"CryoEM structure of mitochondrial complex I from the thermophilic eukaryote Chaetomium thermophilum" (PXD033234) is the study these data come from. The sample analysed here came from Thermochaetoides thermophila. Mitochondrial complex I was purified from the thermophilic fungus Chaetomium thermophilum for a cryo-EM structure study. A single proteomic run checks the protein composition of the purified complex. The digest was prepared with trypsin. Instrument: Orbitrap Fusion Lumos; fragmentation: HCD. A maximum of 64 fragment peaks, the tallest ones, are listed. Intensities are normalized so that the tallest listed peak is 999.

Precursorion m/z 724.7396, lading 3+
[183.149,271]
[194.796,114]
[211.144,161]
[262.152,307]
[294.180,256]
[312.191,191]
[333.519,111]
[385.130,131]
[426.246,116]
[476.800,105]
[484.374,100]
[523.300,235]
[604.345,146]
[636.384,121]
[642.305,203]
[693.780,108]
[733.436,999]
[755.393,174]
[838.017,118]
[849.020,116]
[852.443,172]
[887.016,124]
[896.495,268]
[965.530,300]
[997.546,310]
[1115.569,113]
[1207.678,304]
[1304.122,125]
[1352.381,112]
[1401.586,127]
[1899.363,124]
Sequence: LIGDVDAAPIPLTYPIPPGPR
P(correct): 90%
Mods: none | Calculated monoisotopic mass: 2171.1990 Da | Intensity explained: 70% | Backbone bonds with an ion: 9 of 20 | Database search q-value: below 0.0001 | Protein: NADH-ubiquinone oxidoreductase 9.5 kDa subunit (CTHT_0008140, G0RZZ2) | Position in protein: 49-69 | Taxon: Chaetomium thermophilum | Neutral mass: 2171.197 Da
Ion assignments:
ion	m/z
y4	426.25
y5	523.30
y5++	262.15
y6	636.38
y7	733.44
y8	896.50
y9	997.55
y11	1207.68
y11++	604.35
b8	755.39
b9	852.44
b10	965.53
internal PI-CO	183.15
internal PI	211.14
internal PLT-H2O	294.18
internal PLT	312.19